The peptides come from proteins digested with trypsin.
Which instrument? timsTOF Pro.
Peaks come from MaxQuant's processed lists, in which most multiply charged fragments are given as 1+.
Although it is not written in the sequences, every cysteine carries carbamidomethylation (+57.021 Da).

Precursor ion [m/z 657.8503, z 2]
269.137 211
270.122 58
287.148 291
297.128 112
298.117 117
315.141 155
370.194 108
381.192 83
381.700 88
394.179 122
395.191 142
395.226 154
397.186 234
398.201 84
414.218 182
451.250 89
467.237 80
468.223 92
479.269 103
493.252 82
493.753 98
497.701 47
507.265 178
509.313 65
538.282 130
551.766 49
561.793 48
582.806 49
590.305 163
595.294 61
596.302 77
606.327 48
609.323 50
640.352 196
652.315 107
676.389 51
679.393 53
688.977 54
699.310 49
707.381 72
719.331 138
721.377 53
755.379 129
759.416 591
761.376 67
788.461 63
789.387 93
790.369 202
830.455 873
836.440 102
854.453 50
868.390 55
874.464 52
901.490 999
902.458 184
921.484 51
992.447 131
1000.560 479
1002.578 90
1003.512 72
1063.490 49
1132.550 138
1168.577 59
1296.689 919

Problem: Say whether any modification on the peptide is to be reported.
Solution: No, there is none to report.

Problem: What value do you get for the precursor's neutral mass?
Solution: A neutral mass of 1313.686 Da follows from (m/z − 1.00728) × 2.

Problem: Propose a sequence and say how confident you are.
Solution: {"QWVAAGGHITFK": "secure, 99%"}

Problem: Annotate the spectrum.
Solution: 287.148 is a2, 298.117 is b2-NH3, 315.141 is b2, 395.191 is b8-H2O 2+, 395.226 is y3, 397.186 is b3-NH3, 414.218 is b3, 451.250 is y9 2+, 467.237 is b4-H2O, 468.223 is b4-NH3, 538.282 is b5-H2O, 595.294 is b6-H2O, 652.315 is b7-H2O, 759.416 is y7, 789.387 is b8-H2O, 790.369 is b8-NH3, 830.455 is y8, 901.490 is y9, 902.458 is b9-H2O, 1000.560 is y10, 1003.512 is b10-H2O, 1168.577 is b11

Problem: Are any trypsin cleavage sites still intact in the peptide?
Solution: Count: 0.

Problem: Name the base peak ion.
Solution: The identity of the m/z 901.490 peak is y9: the last 9 residues (AAGGHITFK), charge 1+.

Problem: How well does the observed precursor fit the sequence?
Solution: The expected m/z is 657.8513, making the error -1.5 ppm.